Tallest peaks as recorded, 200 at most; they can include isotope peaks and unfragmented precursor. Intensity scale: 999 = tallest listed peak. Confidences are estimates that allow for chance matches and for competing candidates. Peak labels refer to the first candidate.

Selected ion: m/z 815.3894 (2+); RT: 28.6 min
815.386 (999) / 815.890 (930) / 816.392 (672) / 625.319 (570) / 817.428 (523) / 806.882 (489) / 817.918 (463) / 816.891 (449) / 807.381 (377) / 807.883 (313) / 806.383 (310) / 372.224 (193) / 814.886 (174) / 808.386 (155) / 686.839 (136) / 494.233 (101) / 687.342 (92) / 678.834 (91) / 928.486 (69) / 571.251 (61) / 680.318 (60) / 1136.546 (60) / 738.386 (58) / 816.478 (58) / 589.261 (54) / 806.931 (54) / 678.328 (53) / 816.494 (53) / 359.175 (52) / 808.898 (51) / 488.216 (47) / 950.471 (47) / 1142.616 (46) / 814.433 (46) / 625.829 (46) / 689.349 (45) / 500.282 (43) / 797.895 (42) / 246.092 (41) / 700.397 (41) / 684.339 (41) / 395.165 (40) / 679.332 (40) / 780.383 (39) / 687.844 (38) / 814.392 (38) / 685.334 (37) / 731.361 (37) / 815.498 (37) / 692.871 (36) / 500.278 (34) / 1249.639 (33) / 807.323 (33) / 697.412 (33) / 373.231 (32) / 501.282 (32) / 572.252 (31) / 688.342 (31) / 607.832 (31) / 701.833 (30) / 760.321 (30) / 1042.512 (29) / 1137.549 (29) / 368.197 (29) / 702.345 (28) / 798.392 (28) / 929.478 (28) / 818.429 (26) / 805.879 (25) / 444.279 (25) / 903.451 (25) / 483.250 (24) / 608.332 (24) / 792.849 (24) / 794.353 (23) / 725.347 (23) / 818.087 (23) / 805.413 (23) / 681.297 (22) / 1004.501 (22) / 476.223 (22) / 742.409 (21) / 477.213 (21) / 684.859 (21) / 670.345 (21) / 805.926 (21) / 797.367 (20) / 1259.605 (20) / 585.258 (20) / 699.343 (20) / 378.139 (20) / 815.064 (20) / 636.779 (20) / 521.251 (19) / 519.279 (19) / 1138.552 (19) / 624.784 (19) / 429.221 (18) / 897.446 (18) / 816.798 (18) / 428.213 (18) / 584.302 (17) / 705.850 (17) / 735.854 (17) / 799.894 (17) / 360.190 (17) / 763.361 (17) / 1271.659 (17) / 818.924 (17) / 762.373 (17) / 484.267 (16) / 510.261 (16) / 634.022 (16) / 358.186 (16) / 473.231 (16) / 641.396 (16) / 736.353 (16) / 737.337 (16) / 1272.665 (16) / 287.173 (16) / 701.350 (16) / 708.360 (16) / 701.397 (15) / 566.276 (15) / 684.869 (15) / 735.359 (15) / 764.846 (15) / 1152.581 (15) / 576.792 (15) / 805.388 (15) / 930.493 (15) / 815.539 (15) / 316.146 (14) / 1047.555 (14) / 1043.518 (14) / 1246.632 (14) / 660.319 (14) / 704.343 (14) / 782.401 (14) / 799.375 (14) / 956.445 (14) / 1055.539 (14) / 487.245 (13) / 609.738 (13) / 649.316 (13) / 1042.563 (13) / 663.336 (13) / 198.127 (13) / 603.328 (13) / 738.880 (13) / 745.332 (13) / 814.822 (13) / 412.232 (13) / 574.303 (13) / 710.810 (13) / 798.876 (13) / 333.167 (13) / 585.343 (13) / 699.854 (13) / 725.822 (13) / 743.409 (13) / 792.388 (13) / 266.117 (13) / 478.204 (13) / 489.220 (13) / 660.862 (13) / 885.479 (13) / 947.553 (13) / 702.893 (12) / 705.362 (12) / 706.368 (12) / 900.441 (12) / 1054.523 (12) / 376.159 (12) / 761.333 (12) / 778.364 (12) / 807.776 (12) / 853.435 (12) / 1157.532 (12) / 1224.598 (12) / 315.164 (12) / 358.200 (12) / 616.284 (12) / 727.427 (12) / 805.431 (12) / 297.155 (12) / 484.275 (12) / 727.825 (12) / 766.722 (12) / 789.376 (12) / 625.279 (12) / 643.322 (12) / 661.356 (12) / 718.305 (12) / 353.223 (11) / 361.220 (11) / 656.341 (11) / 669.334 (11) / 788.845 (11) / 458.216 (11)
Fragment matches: 519.279: y5, 705.362: y6, 792.388: y7, 950.471: y9, 1136.546: y10, 686.839: y12 2+, 395.165: b3, 494.233: b4, 680.318: b5, 737.337: b6, 678.328: y12-NH3 2+, 378.139: b3-NH3, 476.223: b4-H2O, 477.213: b4-NH3, 806.383: prec-H2O 2+, 806.882: prec-NH3 2+, 815.386: prec 2+, 687.342: y12 2+ M+1, 687.844: y12 2+ M+2, 688.342: y12 2+ M+3, 807.381: prec-NH3 2+ M+1, 807.883: prec-NH3 2+ M+2, 808.386: prec-NH3 2+ M+3, 815.890: prec 2+ M+1, 1137.549: y10 M+1, 1138.552: y10 M+2
Likeliest peptide: QEHVWGTSWGVSTR
Probability correct: 0.90
Alternatives: none found
Mods: none
Elemental formula: C72H104N22O22
Monoisotopic mass: 1628.7696 Da
Share of listed intensity explained: 39%
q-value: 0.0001
Probable second peptide in the scan: MNIETINNSIQPQK (2+), giving 246.092: b2, 359.175: b3, 372.224: y3, 488.216: b4, 500.282: y4, 589.261: b5, 700.397: y6, 702.345: b6, 816.392: b7, 928.486: y8, 1142.616: y10, 1271.659: y11

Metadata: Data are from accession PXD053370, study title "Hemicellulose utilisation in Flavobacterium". In terms of species, the sample is from Flavobacterium sp. F52. Experimental condition: material: whole cells; medium: minimal A medium with glucose. Proteolysis was carried out with trypsin. The peptides were measured on Orbitrap Fusion.